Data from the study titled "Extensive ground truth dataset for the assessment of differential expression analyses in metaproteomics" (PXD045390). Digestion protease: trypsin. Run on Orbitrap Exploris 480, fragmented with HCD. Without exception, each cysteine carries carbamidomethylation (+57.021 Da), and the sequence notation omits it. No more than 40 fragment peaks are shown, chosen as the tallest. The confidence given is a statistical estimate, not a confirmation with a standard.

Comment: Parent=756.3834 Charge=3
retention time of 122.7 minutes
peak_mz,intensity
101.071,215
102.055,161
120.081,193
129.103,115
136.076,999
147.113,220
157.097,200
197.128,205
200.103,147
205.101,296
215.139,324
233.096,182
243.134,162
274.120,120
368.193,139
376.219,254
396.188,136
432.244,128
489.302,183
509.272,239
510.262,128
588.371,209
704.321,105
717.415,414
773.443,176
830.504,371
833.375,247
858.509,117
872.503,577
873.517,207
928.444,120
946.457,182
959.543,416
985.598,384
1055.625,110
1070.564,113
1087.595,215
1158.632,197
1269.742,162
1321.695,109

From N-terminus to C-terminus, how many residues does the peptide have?
The peptide is 21 residues long.

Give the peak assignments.
101.07 (imm(Q)); 102.06 (imm(E)); 129.10 (y1-H2O+); 136.08 (imm(Y)); 147.11 (y1+); 200.10 (internal-AQ); 205.10 (a2+); 233.10 (b2+); 376.22 (y4+); 489.30 (y5+); 588.37 (y6+); 704.32 (b7+); 717.42 (y7+); 830.50 (y8+); 833.38 (b8+); 928.44 (b9-H2O+); 946.46 (b9+); 959.54 (y9+); 1070.56 (y10-NH3+); 1087.60 (y10+); 1158.63 (y11+); 1321.70 (y12+)

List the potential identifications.
TMATGEIELYAQEIEVLSAAK
Match confidence: 99%
Another precursor seems to contribute: EIGNLIVEVLDGLK (2+), giving 243.13 (b2+); 432.24 (y4+); 773.44 (y7+); 872.50 (y8+); 985.60 (y9+); 1269.74 (y12+)